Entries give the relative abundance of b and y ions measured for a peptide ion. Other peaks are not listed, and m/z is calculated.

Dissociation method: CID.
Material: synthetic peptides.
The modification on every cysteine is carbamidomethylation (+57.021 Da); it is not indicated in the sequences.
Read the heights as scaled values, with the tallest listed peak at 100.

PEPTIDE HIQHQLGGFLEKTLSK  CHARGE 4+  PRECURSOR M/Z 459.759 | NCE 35
147.1128:11.4 y1|174.1181:0.5 y3(2+)|190.1080:0.7 b3(2+)|215.4470:7.6 b5(3+)|
224.6419:3.7 y4(2+)|234.1448:13.5 y2|251.1503:18.2 b2|253.1416:2.4 b6(3+)|
258.6375:22.5 b4(2+)|272.1488:3.8 b7(3+)|273.5042:3.4 y7(3+)|288.6894:8.7 y5(2+)|
291.1559:1.8 b8(3+)|322.5271:100.0 y8(3+)|322.6668:100.0 b5(2+)|340.1788:8.4 b9(3+)|
341.5342:8.7 y9(3+)|347.2289:16.6 y3|353.2107:6.6 y6(2+)|360.5414:9.5 y10(3+)|
379.2088:33.1 b3|409.7527:10.4 y7(2+)|420.8876:11.0 b11(3+)|436.2303:25.0 b8(2+)|
440.9222:38.0 y12(3+)|448.2766:69.0 y4|463.5860:2.3 b12(3+)|483.2870:6.8 y8(2+)|
486.6086:23.3 y13(3+)|509.7645:64.3 b9(2+)|511.7977:11.0 y9(2+)|516.2678:53.7 b4|
529.2947:25.1 y14(3+)|540.3084:75.2 y10(2+)|563.9739:9.4 b15(3+)|566.3065:69.1 b10(2+)|
576.3715:48.7 y5|596.8505:85.8 y11(2+)|630.8278:34.7 b11(2+)|644.3263:10.9 b5|
660.8797:20.0 y12(2+)|694.8753:4.4 b12(2+)|705.4141:21.8 y6|729.4092:11.3 y13(2+)|
745.3992:5.3 b13(2+)|757.4104:2.3 b6|793.4385:3.6 y14(2+)|801.9412:1.0 b14(2+)|
814.4318:2.2 b7|818.4982:5.8 y7|845.4572:0.2 b15(2+)|871.4533:3.1 b8|
965.5666:0.6 y8|1018.5217:1.4 b9|1022.5881:0.7 y9|1079.6095:0.9 y10|
1131.6058:1.1 b10|1192.6936:0.4 y11|1260.6484:0.3 b11

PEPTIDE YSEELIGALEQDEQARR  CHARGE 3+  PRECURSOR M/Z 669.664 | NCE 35
251.1026:6.3 b2|265.6615:0.2 y4(2+)|330.1828:1.1 y5(2+)|331.2201:0.1 y2|
380.1452:1.8 b3|387.6963:0.5 y6(2+)|402.2572:0.1 y3|451.7256:2.2 y7(2+)|
509.1878:6.0 b4|516.2469:3.2 y8(2+)|530.3157:0.5 y4|572.7889:5.5 y9(2+)|
622.2719:9.8 b5|659.3583:1.3 y5|693.3602:37.2 y12(2+)|735.3560:10.3 b6|
749.9023:41.5 y13(2+)|774.3853:1.3 y6|792.3774:1.6 b7|814.4235:42.3 y14(2+)|
863.4146:1.4 b8|878.9448:100.0 y15(2+)|902.4438:0.3 y7|916.9367:0.8 b16(2+)|
922.4609:38.5 y16(2+)|976.4986:1.0 b9|1031.4865:0.3 y8|1105.5411:0.2 b10|
1215.6077:0.1 y10|1233.5997:0.1 b11|1348.6267:0.2 b12|1385.7131:0.1 y12

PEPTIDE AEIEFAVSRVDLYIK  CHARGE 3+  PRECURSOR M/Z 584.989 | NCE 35
201.0870:7.2 b2|212.1337:0.1 y3(2+)|260.1969:0.2 y2|314.1711:2.6 b3|
326.1892:0.1 y5(2+)|375.7234:0.1 y6(2+)|423.2602:0.3 y3|443.2137:2.1 b4|
497.2900:1.9 y8(2+)|502.2640:2.5 b9(2+)|536.3442:1.5 y4|546.8242:2.7 y9(2+)|
551.7982:1.1 b10(2+)|582.3428:0.1 y10(2+)|590.2820:0.1 b5|609.3117:0.5 b11(2+)|
651.3712:2.1 y5|655.8770:9.9 y11(2+)|661.3192:1.0 b6|665.8537:0.2 b12(2+)|
720.3983:37.6 y12(2+)|747.3854:0.7 b13(2+)|750.4396:3.3 y6|760.3876:0.9 b7|
776.9403:100.0 y13(2+)|803.9274:0.3 b14(2+)|841.4616:2.3 y14(2+)|847.4196:0.4 b8|
906.5407:0.1 y7|993.5728:0.1 y8|1003.5208:0.2 b9|1092.6411:0.1 y9|
1102.5891:0.1 b10|1163.6783:0.1 y10|1217.6161:0.1 b11|1310.7467:0.1 y11|
1330.7002:0.1 b12

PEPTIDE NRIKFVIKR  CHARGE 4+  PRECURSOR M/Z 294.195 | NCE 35
88.0631:0.7 y1(2+)|136.0793:1.4 b2(2+)|139.4375:0.6 y3(3+)|152.1106:1.8 y2(2+)|
171.4483:0.2 b4(3+)|172.4603:0.1 y4(3+)|175.1190:57.7 y1|208.6526:8.2 y3(2+)|
220.4711:4.0 b5(3+)|221.4831:5.0 y5(3+)|253.4939:1.3 b6(3+)|256.6688:1.7 b4(2+)|
264.1814:5.2 y6(3+)|271.1513:23.3 b2|301.8761:7.8 y7(3+)|303.2139:77.1 y2|
330.2030:8.7 b5(2+)|331.7210:100.0 y5(2+)|353.9098:49.7 y8(3+)|379.7372:57.4 b6(2+)|
384.2354:19.0 b3|395.7685:13.3 y6(2+)|416.2980:38.4 y3|436.2793:4.0 b7(2+)|
452.3105:3.3 y7(2+)|500.3268:0.1 b8(2+)|512.3303:10.0 b4|515.3664:4.5 y4|
530.3611:0.1 y8(2+)|659.3987:0.5 b5|662.4348:1.2 y5|758.4672:0.1 b6|
790.5298:0.1 y6

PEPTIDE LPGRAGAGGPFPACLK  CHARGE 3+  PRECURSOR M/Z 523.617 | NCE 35
147.1128:0.1 y1|211.1441:1.5 b2|246.1360:0.8 y4(2+)|248.1555:0.2 b5(2+)|
260.1969:1.0 y2|268.1656:0.2 b3|294.6623:8.5 y5(2+)|312.1848:3.1 b7(2+)|
340.6956:0.7 b8(2+)|368.1965:1.2 y6(2+)|369.2063:7.9 b9(2+)|416.7229:38.0 y7(2+)|
417.7327:13.8 b10(2+)|424.2667:1.3 b4|445.2336:7.8 y8(2+)|473.7444:4.1 y9(2+)|
491.2646:40.9 y4|491.2669:40.9 b11(2+)|495.3038:2.4 b5|509.2629:2.0 y10(2+)|
537.7737:0.5 y11(2+)|539.7933:0.4 b12(2+)|552.3253:0.7 b6|573.2922:1.9 y12(2+)|
575.3118:1.6 b13(2+)|588.3174:71.6 y5|623.3624:4.7 b7|655.3271:5.2 b14(2+)|
679.8535:56.0 y14(2+)|680.3839:56.0 b8|711.8692:5.0 b15(2+)|728.3799:100.0 y15(2+)|
735.3858:8.4 y6|737.4053:28.2 b9|832.4386:9.4 y7|834.4581:1.2 b10|
889.4600:1.0 y8|946.4815:0.9 y9|981.5265:3.4 b11|1017.5186:0.1 y10|
1074.5400:0.1 y11|1149.6163:0.1 b13

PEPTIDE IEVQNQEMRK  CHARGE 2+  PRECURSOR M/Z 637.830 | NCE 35
243.1339:18.3 b2|303.2139:4.5 y2|342.2024:6.0 b3|346.1814:0.5 y5(2+)|
403.2029:1.4 y6(2+)|434.2544:13.2 y3|467.2322:11.1 y7(2+)|470.2609:2.8 b4|
516.7664:100.0 y8(2+)|563.2970:13.9 y4|564.7770:7.1 b9(2+)|581.2877:28.8 y9(2+)|
584.3038:9.2 b5|691.3556:11.0 y5|712.3624:1.7 b6|805.3985:35.7 y6|
841.4050:3.6 b7|933.4571:25.0 y7|972.4455:0.8 b8|1032.5255:20.4 y8|
1128.5466:8.8 b9|1161.5681:0.7 y9

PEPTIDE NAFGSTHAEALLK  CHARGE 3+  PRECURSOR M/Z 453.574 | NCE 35
130.6021:0.8 y2(2+)|147.1128:2.9 y1|186.0873:100.0 b2|187.1441:8.0 y3(2+)|
260.1969:2.3 y2|287.1840:0.7 y5(2+)|322.7025:0.8 y6(2+)|333.1557:64.2 b3|
358.1616:2.7 b7(2+)|373.2809:2.9 y3|390.1772:4.1 b4|391.2320:4.9 y7(2+)|
444.3181:16.6 y4|458.2014:0.5 b9(2+)|477.2092:1.3 b5|485.2718:32.4 y9(2+)|
493.7200:0.8 b10(2+)|550.2620:2.7 b11(2+)|573.3607:5.5 y5|578.2569:5.2 b6|
587.3168:16.2 y11(2+)|606.8040:1.9 b12(2+)|622.8353:79.8 y12(2+)|644.3978:12.7 y6|
715.3158:0.3 b7|781.4567:1.5 y7|786.3529:0.1 b8|882.5043:0.5 y8|
915.3955:0.6 b9|969.5364:0.2 y9|986.4326:0.2 b10|1026.5579:0.1 y10|
1099.5167:0.3 b11

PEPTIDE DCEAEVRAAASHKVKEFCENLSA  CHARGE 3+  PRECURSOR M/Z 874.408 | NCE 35
276.0649:2.3 b2|290.1711:2.2 y3|404.2140:2.6 y4|405.1075:4.4 b3|
430.6820:1.3 b7(2+)|466.2005:2.8 b8(2+)|476.1446:2.8 b4|533.2566:1.5 y5|
537.2377:2.9 b10(2+)|549.2502:2.0 y9(2+)|598.7844:3.9 y10(2+)|605.1872:4.5 b5|
649.2831:11.3 b12(2+)|662.8319:4.7 y11(2+)|693.2872:4.9 y6|704.2556:10.4 b6|
713.3306:38.2 b13(2+)|731.3614:6.1 y12(2+)|762.8648:41.6 b14(2+)|810.3959:100.0 y14(2+)|
826.9123:30.1 b15(2+)|840.3557:9.2 y7|845.9145:44.5 y15(2+)|860.3567:6.9 b7|
881.4330:1.9 y16(2+)|891.4336:10.3 b16(2+)|931.3938:4.4 b8|959.4836:8.5 y17(2+)|
964.9678:18.3 b17(2+)|969.3982:5.4 y8|1002.4309:9.0 b9|1009.0178:12.0 y18(2+)|
1044.9832:9.9 b18(2+)|1073.4680:11.3 b10|1073.5391:11.3 y19(2+)|1097.4932:9.1 y9|
1109.5044:40.4 b19(2+)|1160.5001:9.3 b11|1166.5259:16.4 b20(2+)|1173.5790:8.2 y21(2+)|
1196.5616:11.6 y10|1223.0679:16.4 b21(2+)|1253.5942:1.0 y22(2+)|1266.5840:1.4 b22(2+)|
1297.5590:8.2 b12|1324.6566:3.4 y11|1425.6539:0.7 b13|1461.7155:0.9 y12|
1524.7224:0.2 b14|1548.7476:0.7 y13|1619.7847:0.2 y14|1761.8589:0.1 y16